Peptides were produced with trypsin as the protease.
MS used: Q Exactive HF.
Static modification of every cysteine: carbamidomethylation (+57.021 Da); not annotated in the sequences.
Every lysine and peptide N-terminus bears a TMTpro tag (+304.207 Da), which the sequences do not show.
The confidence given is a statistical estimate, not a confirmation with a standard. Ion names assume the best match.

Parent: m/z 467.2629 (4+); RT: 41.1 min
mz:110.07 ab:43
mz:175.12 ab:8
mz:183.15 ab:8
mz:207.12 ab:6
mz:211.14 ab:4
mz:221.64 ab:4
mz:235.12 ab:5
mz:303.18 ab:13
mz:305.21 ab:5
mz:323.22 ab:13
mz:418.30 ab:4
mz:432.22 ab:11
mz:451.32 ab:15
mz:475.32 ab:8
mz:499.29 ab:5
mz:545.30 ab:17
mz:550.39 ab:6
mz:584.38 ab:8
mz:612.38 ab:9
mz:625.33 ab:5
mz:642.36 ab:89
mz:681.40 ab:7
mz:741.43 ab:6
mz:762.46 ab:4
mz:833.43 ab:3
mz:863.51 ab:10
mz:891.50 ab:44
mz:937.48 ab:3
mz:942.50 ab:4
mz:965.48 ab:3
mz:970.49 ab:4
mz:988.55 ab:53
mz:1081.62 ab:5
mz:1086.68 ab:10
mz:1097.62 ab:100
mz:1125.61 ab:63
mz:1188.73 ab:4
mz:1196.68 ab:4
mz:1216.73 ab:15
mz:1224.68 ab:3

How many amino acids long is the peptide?
13 amino acid residues.

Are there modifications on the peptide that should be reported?
None.

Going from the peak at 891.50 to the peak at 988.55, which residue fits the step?
The residue matching the gap of 97.05 is proline (P), residue mass 97.05.

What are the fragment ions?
[(175.12, "y1"), (303.18, "y2"), (432.22, "y3"), (545.30, "y4"), (642.36, "y5"), (741.43, "y6"), (762.46, "b4"), (891.50, "b5"), (988.55, "b6"), (1125.61, "b7"), (1224.68, "b8"), (625.33, "y5-NH3"), (863.51, "a5"), (1097.62, "a7"), (1196.68, "a8"), (183.15, "int PL-CO"), (207.12, "int PH-CO"), (211.14, "int PL"), (235.12, "int PH"), (110.07, "imm(H)"), (305.21, "cleaved tag")]

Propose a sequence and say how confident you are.
RFPGEPHVPLEQR
P(correct): 0.99

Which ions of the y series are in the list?
y1, y2, y3, y4, y5 and y6.

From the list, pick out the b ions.
b4, b5, b6, b7 and b8.

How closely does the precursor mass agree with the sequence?
Error -0.4 ppm vs. calculated m/z 467.2631.

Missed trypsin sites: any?
After R1; 1 in total.